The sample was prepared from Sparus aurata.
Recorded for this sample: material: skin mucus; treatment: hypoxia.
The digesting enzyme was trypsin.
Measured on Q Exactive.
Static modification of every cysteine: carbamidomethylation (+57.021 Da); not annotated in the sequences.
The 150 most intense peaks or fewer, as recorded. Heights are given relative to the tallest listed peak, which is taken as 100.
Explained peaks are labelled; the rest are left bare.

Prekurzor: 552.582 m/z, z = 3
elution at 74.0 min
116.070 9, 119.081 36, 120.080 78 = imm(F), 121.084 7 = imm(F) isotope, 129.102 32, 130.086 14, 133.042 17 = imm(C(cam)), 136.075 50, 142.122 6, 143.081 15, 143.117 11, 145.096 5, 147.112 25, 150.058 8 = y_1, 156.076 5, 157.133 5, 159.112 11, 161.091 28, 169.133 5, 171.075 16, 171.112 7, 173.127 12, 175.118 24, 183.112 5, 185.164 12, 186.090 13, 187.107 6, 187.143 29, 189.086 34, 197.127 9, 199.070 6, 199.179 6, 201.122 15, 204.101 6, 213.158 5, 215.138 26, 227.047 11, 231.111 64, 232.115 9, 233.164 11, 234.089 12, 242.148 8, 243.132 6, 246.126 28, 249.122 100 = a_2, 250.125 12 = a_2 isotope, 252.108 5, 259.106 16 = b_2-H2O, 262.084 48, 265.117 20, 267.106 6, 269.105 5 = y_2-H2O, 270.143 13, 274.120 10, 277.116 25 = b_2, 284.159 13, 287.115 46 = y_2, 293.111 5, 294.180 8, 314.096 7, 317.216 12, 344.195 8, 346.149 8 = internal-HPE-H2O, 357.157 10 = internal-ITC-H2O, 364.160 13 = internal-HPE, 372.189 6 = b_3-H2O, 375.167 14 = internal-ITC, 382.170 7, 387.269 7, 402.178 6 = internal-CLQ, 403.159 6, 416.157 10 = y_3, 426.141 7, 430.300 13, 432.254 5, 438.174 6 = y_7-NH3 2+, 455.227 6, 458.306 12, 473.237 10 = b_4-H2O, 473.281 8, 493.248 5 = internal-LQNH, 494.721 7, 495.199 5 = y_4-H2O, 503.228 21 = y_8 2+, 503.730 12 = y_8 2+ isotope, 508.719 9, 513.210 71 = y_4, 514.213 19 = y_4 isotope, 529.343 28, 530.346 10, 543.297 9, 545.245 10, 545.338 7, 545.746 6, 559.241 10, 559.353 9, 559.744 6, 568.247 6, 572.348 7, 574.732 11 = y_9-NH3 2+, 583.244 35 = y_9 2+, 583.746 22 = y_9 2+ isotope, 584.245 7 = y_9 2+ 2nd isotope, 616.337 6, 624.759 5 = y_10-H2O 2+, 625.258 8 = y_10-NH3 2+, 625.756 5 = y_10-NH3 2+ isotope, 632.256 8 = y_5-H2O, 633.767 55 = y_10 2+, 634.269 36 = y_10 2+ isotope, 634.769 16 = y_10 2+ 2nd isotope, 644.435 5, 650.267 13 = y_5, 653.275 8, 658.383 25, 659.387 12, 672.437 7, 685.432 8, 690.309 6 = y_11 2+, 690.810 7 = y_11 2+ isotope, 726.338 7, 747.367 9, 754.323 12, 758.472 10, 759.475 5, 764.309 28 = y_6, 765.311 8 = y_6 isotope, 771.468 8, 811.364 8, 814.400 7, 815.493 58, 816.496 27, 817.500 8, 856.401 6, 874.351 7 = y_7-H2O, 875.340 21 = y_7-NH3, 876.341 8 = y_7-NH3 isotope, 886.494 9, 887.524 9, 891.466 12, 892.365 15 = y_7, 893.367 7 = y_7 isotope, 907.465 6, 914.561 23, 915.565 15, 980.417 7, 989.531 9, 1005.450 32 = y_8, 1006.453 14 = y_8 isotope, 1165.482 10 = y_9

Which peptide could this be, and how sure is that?
EFITCLQNHPEHM
Estimated confidence: 99%

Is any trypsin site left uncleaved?
Missed sites: 0.

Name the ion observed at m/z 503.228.
m/z 503.228 is y_8 2+: the last 8 residues (LQNHPEHM), charge 2+.

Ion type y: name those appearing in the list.
y1, y2, y3, y4, y5, y6, y7, y8, y9, y10 and y11.

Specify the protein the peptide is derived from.
Glycerol-3-phosphate dehydrogenase [NAD(+)] (LOC115577296, A0A671WUQ5), residues 410 to 422.